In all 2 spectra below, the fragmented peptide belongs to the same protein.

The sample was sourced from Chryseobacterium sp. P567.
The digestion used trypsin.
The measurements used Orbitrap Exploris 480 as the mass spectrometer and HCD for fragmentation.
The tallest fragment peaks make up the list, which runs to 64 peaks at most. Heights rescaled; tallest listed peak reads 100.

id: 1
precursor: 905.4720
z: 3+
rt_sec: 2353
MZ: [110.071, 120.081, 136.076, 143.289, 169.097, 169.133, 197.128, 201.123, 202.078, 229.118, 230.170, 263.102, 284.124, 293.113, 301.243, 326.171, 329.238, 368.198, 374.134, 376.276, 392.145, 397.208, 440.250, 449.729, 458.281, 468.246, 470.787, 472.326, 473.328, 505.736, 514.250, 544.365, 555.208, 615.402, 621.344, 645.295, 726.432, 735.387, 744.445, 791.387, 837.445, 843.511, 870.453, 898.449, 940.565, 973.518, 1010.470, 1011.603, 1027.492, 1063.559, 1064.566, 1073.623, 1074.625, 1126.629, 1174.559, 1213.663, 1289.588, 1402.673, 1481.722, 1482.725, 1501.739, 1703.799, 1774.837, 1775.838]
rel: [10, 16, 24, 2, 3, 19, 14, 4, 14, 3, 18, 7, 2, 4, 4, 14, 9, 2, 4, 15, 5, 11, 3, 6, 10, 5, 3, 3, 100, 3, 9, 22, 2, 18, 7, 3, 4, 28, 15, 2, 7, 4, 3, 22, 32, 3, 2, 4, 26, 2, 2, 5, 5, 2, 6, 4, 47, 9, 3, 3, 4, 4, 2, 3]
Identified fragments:
- 376.28: y1
- 473.33: y2
- 544.37: y3
- 615.40: y4
- 744.45: y5
- 843.51: y6
- 940.57: y7
- 470.79: y7++
- 1011.60: y8
- 1126.63: y9
- 1213.66: y10
- 329.24: b1
- 458.28: b2
- 621.34: b3
- 735.39: b4
- 898.45: b5
- 1027.49: b6
- 1174.56: b7
- 1289.59: b8
- 1402.67: b9
- 1501.74: b10
- 1703.80: b12
- 1774.84: b13
- 726.43: y5-H2O
- 1010.47: b6-NH3
- 301.24: a1
- 870.45: a5
- 169.10: int. AP
- 169.13: int. PV-CO
- 197.13: int. PV
- 201.12: int. DI-CO
- 229.12: int. DI
- 263.10: int. FD
- 284.12: int. DAP
- 293.11: int. EY
- 326.17: int. PVE
- 374.13: int. EFD-H2O
- 392.15: int. EFD
- 397.21: int. APVE
- 468.25: int. PVEAA
- 555.21: int. YEFD
- 120.08: F immonium
- 136.08: Y immonium
- 230.17: intact tag
- 1775.84: b13 isotope
Assignment: [+229.1629]-VEYNYEFDIVSDAPVEAAPK[+229.1629] 99%

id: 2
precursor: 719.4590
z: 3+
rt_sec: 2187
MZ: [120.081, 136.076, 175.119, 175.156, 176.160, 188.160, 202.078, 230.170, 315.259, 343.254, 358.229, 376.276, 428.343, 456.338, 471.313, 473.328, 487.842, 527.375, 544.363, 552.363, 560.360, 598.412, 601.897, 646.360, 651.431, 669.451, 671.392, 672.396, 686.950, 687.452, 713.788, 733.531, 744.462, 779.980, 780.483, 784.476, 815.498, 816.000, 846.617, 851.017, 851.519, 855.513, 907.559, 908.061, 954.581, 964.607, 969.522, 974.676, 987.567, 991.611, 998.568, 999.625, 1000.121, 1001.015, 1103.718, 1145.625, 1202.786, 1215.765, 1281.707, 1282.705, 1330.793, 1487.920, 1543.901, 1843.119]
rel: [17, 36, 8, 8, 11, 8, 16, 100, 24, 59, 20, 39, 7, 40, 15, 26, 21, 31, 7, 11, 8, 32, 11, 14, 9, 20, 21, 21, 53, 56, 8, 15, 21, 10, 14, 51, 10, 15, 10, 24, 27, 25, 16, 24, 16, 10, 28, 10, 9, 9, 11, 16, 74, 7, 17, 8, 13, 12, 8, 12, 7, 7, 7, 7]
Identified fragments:
- 376.28: y1
- 733.53: y2
- 846.62: y3
- 974.68: y4
- 487.84: y4++
- 1103.72: y5
- 552.36: y5++
- 1202.79: y6
- 601.90: y6++
- 651.43: y7++
- 686.95: y8++
- 1487.92: y9
- 744.46: y9++
- 779.98: y10++
- 815.50: y11++
- 851.02: y12++
- 907.56: y13++
- 343.25: b1
- 456.34: b2
- 527.38: b3
- 598.41: b4
- 669.45: b5
- 784.48: b6
- 855.51: b7
- 954.58: b8
- 315.26: a1
- 428.34: a2
- 713.79: precursor-NH3+++
- 230.17: intact tag
- 687.45: y8++ isotope
- 780.48: y10++ isotope
- 816.00: y11++ isotope
- 851.52: y12++ isotope
- 908.06: y13++ isotope
Assignment: [+229.1629]-LIAAAN[+0.9840]AVVEQLK[+229.1629]K[+229.1629] 99%

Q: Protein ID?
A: Large ribosomal subunit protein bL9 (rplI, A0A411DL22, Chryseobacterium indologenes).

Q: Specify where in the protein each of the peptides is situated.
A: LIAAANAVVEQLKK (61-74), VEYNYEFDIVSDAPVEAAPK (137-156).

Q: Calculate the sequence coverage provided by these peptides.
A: 21% of the protein: 34 of 165 residues.